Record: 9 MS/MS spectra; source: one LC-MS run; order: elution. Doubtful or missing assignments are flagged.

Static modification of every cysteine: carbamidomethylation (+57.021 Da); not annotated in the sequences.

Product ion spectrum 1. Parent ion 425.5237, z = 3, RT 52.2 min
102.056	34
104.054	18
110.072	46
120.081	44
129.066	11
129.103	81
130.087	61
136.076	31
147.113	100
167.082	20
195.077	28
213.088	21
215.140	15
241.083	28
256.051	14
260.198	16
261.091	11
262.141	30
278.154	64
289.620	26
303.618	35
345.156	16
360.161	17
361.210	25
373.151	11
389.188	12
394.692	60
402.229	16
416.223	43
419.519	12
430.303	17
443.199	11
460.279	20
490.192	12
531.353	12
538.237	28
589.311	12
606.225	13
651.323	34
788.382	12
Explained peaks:
* 147.113 = y1 +K
* 278.154 = y2 +M
* 538.237 = y4 +ME
* 651.323 = y5 +L
* 788.382 = y6 +H
* 394.692 = y6++
* 129.103 = y1-H2O
* 130.087 = y1-NH3
* 389.188 = y3-H2O
* 443.199 = y7-H2O++
* 241.083 = b2-NH3
* 606.225 = b5-H2O
* 303.618 = b5-H2O++
* 360.161 = b6-H2O++
* 419.519 = prec-H2O+++
* 261.091 = internal ME
* 102.056 = immonium E
* 104.054 = immonium M
* 110.072 = immonium H
Candidates, best first:
1. QENN[Deamidated]HLMEMK (about even)
2. QEN[Deamidated]NHLMEMK (less likely)
3. Q[Deamidated]ENNHLMEMK (less likely)

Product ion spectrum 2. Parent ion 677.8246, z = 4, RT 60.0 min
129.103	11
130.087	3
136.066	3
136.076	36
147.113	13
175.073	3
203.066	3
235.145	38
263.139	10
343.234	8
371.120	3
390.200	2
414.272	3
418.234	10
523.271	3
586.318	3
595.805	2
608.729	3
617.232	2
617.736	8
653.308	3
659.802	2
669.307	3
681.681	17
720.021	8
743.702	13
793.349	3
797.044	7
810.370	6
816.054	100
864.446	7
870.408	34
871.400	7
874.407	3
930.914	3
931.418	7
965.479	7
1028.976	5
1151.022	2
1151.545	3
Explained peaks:
* 147.113 = y1 +K
* 390.200 = y3 +NE
* 586.318 = y5 +PV
* 681.681 = y18+++
* 720.021 = y19+++ +D
* 743.702 = y20+++ +A
* 797.044 = y21+++ +C
* 816.054 = y22+++ +G
* 870.408 = y23+++ +Y
* 263.139 = b2 +VY
* 129.103 = y1-H2O
* 130.087 = y1-NH3
* 235.145 = a2
* 136.076 = immonium Y
Candidates, best first:
1. VYGCADGERTQATERVNSQPVNEK (highly likely)

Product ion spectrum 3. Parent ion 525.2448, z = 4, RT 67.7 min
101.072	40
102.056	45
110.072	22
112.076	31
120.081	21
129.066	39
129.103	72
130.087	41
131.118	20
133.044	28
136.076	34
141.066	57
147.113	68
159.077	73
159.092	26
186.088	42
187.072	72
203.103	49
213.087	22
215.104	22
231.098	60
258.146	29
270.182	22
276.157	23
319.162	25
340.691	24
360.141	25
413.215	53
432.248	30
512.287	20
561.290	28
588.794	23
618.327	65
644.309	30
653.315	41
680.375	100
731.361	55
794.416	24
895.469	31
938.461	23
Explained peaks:
* 147.113 = y1 +K
* 276.157 = y2 +E
* 413.215 = y3 +H
* 512.287 = y4 +V
* 680.375 = y6 +PA
* 340.691 = y6++
* 794.416 = y7 +N
* 895.469 = y8 +T
* 187.072 = b2 +GE
* 129.103 = y1-H2O
* 130.087 = y1-NH3
* 258.146 = y2-H2O
* 159.077 = a2
* 360.141 = internal ETE
* 101.072 = immonium Q
* 102.056 = immonium E
* 110.072 = immonium H
* 133.044 = immonium C(cam)
Candidates, best first:
1. GETEELQANACTNPAVHEK (highly likely)

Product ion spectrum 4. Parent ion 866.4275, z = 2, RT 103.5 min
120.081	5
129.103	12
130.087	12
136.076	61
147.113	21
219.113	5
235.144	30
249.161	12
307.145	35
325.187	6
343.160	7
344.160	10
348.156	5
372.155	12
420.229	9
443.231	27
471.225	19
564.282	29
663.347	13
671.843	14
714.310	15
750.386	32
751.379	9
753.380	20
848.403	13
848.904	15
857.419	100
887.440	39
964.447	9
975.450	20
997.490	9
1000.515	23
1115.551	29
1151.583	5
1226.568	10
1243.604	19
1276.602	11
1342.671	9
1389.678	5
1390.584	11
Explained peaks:
* 147.113 = y1 +K
* 307.145 = y2 +C
* 420.229 = y3 +L
* 564.282 = y5 +GS
* 663.347 = y6 +V
* 750.386 = y7 +S
* 887.440 = y8 +H
* 1000.515 = y9 +I
* 1115.551 = y10 +D
* 1243.604 = y11 +Q
* 1342.671 = y12 +V
* 671.843 = y12++
* 753.380 = y13++ +Y
* 129.103 = y1-H2O
* 130.087 = y1-NH3
* 1226.568 = y11-NH3
* 372.155 = b3-H2O
* 471.225 = b4-H2O
* 714.310 = b6-H2O
* 964.447 = b8-H2O
* 857.419 = prec-H2O++
* 343.160 = internal VQD
* 136.076 = immonium Y
Candidates, best first:
1. EPYVQDIHSVGSLCK (almost certain)

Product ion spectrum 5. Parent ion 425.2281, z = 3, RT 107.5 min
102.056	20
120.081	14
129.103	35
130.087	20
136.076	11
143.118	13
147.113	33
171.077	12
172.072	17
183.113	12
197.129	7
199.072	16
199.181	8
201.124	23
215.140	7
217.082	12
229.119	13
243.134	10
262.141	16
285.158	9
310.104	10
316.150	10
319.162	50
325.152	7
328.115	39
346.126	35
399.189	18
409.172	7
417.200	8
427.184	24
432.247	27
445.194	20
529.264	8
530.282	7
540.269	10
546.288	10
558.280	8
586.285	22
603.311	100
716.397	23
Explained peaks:
* 147.113 = y1 +K
* 262.141 = y2 +D
* 319.162 = y3 +G
* 432.247 = y4 +L
* 546.288 = y5 +N
* 603.311 = y6 +G
* 716.397 = y7 +I
* 217.082 = b2 +ES
* 346.126 = b3 +E
* 445.194 = b4 +V
* 558.280 = b5 +L
* 129.103 = y1-H2O
* 130.087 = y1-NH3
* 529.264 = y5-NH3
* 586.285 = y6-NH3
* 199.072 = b2-H2O
* 328.115 = b3-H2O
* 427.184 = b4-H2O
* 540.269 = b5-H2O
* 102.056 = a1
* 417.200 = a4
* 530.282 = a5
* 172.072 = internal GN
* 201.124 = internal EV-CO
* 229.119 = internal EV
* 285.158 = internal IGN
* 316.150 = internal SEV
Candidates, best first:
1. ESEVLIGNLGDK (almost certain)

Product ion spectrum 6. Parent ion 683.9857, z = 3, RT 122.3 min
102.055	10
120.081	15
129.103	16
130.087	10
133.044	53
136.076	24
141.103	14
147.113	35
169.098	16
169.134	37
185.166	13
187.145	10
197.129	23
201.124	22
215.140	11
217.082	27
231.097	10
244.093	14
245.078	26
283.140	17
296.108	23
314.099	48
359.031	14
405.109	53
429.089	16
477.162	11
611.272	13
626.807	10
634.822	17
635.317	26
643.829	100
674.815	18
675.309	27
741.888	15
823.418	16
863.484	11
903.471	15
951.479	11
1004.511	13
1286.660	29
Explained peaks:
* 147.113 = y1 +K
* 903.471 = y8
* 1004.511 = y9 +T
* 1286.660 = y12 +PAN
* 643.829 = y12++
* 741.888 = y14++ +PV
* 823.418 = y15++ +Y
* 245.078 = b2 +DE
* 405.109 = b3 +C
* 129.103 = y1-H2O
* 130.087 = y1-NH3
* 634.822 = y12-H2O++
* 635.317 = y12-NH3++
* 217.082 = a2
* 141.103 = internal PA-CO
* 169.098 = internal PA
* 169.134 = internal PV-CO
* 197.129 = internal PV
* 283.140 = internal PAN
* 102.055 = immonium E
* 120.081 = immonium F
* 133.044 = immonium C(cam)
* 136.076 = immonium Y
Candidates, best first:
1. DECYPVPANTSASFLNHK (highly likely)

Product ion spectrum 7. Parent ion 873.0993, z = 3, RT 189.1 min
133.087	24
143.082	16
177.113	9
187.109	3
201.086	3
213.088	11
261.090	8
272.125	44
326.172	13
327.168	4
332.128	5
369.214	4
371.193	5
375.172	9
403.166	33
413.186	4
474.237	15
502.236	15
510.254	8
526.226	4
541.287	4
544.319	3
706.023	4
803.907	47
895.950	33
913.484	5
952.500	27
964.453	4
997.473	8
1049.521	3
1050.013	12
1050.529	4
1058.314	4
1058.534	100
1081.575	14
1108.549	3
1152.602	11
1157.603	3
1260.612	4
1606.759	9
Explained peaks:
* 544.319 = y5
* 913.484 = y9
* 1081.575 = y11 +PA
* 541.287 = y11++
* 1152.602 = y12 +A
* 803.907 = y16++
* 895.950 = y18++ +PS
* 952.500 = y19++ +L
* 1058.534 = y21++ +PD
* 143.082 = b2 +AA
* 272.125 = b3 +E
* 403.166 = b4 +M
* 502.236 = b5 +V
* 1108.549 = b11
* 1049.521 = y21-H2O++
* 1050.013 = y21-NH3++
* 375.172 = a4
* 474.237 = a5
* 201.086 = internal AE
* 213.088 = internal PD
* 261.090 = internal EM
* 326.172 = internal PDL
* 327.168 = internal APAS
* 332.128 = internal AEM
* 413.186 = internal SPPM
* 510.254 = internal PDLPS
Candidates, best first:
1. AAEMVPDLPSPPMEAPAPASNPSGRK (highly likely)

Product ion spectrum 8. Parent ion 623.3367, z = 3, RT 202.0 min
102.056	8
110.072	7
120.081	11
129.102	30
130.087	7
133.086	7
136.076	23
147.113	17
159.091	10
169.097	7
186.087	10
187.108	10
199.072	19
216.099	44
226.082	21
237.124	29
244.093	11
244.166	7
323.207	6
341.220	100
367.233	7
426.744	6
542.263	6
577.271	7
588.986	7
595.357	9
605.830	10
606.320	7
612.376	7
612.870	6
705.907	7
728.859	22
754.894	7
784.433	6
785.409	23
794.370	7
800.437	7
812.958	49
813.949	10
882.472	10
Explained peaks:
* 147.113 = y1 +K
* 244.166 = y2 +P
* 341.220 = y3 +P
* 612.376 = y11++
* 812.958 = y15++
* 244.093 = b2 +NE
* 129.102 = y1-H2O
* 130.087 = y1-NH3
* 323.207 = y3-H2O
* 226.082 = b2-H2O
* 216.099 = a2
* 169.097 = internal SV-H2O
* 187.108 = internal SV
* 102.056 = immonium E
* 159.091 = immonium W
Candidates, best first:
1. NEGGTWSVEKVIQVPPK (highly likely)

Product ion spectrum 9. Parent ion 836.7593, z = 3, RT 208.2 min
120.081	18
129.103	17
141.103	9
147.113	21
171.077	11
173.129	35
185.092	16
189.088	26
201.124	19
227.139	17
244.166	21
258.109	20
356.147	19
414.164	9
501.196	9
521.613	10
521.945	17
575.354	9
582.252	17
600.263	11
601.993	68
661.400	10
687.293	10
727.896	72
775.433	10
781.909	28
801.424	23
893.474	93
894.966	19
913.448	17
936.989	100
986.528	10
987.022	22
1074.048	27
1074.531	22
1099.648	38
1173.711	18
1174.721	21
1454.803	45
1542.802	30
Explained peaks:
* 147.113 = y1 +K
* 661.400 = y6
* 1099.648 = y10
* 727.896 = y13++ +PEE
* 801.424 = y14++ +F
* 893.474 = y16++ +PS
* 936.989 = y17++ +S
* 986.528 = y18++ +V
* 189.088 = b2 +ST
* 129.103 = y1-H2O
* 171.077 = b2-H2O
* 258.109 = b3-H2O
* 185.092 = internal SP
* 356.147 = internal PEE
* 120.081 = immonium F
* 987.022 = y18++ isotope
Candidates, best first:
1. STSSSSVSPSFPEEPVLEAVSTRK (highly likely)

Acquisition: Material from Homo sapiens was analysed. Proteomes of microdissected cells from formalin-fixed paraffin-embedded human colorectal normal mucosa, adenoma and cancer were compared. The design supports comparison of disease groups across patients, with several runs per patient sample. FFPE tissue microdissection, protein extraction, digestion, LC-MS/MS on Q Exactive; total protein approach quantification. Sample details: material: colorectal tissue, microdissected cells (FFPE); clinical group: adenoma. Cleaved with trypsin. Acquired with HCD fragmentation.